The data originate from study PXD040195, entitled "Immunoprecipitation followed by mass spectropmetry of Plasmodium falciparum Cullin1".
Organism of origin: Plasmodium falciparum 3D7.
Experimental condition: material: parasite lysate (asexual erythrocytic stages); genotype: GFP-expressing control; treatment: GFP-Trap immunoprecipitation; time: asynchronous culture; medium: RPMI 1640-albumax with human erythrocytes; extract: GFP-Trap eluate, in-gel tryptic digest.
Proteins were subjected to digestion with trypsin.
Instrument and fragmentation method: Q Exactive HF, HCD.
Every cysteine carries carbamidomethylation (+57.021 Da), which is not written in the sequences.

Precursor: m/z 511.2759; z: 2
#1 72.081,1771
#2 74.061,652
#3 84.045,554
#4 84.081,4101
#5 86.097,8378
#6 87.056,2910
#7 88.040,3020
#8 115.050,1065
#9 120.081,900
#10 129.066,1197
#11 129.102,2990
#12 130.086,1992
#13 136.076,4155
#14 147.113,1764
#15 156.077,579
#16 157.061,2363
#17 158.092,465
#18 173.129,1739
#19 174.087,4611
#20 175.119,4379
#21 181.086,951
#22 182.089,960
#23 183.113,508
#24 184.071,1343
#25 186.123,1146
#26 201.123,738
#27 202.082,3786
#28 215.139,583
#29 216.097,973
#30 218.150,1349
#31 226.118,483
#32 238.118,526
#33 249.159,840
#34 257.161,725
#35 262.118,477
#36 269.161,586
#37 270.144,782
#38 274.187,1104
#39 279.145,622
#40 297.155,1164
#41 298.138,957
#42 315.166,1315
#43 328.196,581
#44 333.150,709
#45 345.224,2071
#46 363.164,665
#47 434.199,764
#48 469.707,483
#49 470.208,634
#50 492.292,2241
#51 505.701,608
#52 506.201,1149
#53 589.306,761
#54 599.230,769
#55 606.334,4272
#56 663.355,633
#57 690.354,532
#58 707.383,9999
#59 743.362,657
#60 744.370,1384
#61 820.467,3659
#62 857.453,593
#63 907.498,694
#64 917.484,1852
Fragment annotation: 175.119 -> y(1) +R; 274.187 -> y(2) +V; 345.224 -> y(3) +A; 492.292 -> y(4) +F; 606.334 -> y(5) +N; 707.383 -> y(6) +T; 820.467 -> y(7) +L; 907.498 -> y(8) +S; 202.082 -> b(2) +NS; 315.166 -> b(3) +L; 158.092 -> y(1)-17; 257.161 -> y(2)-17; 328.196 -> y(3)-17; 589.306 -> y(5)-17; 690.354 -> y(6)-17; 184.071 -> b(2)-18; 297.155 -> b(3)-18; 298.138 -> b(3)-17; 87.056 -> a(1); 174.087 -> a(2); 173.129 -> internal SL-28; 183.113 -> internal SL-18; 201.123 -> internal SL; 215.139 -> internal LT; 216.097 -> internal TN; 262.118 -> internal NF; 363.164 -> internal TNF; 72.081 -> imm V; 74.061 -> imm T; 86.097 -> imm L/I; 120.081 -> imm F
Top candidate: NSLTNFAVR
Match probability: 99%
Calculated mass: 1020.5352 Da; Precursor error: +2.0 ppm; Matched intensity: 61%; Bonds covered: 8 of 8; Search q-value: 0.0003; Protein match: Large ribosomal subunit protein uL4 (PF3D7_0507100, Q8I431); Position in protein: 317-325; Protein's organism: Plasmodium falciparum; Order not shown by the fragments: none